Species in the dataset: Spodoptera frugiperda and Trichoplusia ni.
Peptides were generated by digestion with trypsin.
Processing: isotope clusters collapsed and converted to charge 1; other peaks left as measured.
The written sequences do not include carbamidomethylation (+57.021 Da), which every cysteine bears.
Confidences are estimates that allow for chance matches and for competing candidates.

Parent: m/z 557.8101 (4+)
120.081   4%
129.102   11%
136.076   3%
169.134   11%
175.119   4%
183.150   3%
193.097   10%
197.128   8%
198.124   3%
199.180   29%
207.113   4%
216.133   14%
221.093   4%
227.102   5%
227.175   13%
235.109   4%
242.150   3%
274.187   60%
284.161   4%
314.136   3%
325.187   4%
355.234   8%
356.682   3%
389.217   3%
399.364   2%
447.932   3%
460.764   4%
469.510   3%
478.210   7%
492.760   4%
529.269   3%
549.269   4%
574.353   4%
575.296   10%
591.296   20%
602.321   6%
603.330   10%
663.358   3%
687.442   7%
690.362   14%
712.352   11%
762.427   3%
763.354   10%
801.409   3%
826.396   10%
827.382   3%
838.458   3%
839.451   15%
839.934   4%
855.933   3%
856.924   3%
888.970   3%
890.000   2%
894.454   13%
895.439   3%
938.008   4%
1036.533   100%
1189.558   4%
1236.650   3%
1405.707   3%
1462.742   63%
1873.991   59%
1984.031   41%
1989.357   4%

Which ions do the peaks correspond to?
169.134: internal PV-CO; 175.119: y1; 197.128: internal PV; 198.124: internal SK-H2O; 199.180: a2; 216.133: internal SK; 227.102: internal PE; 227.175: b2; 242.150: internal LQ; 274.187: y2; 284.161: internal PVS; 314.136: internal PES; 325.187: internal QPV; 355.234: b3; 356.682: y5++; 389.217: y3; 575.296: y4; 712.352: y5; 763.354: internal PLNHWD; 826.396: y6; 888.970: y15++; 1036.533: y8; 1236.650: y10; 1462.742: y12; 1873.991: y16; 1984.031: y17-H2O

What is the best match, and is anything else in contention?
LLQPVSKPESIPLNHWDVR - almost certain, 99%

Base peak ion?
At m/z 1036.533: y8, corresponding to the last 8 residues (PLNHWDVR), charge 1+.

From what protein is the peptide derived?
MOXD1 homolog 1-like (LOC113499082, A0A7E5W3P6, Trichoplusia ni), residues 227 to 245.

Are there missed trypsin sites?
The peptide contains none.

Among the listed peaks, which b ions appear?
b2 and b3.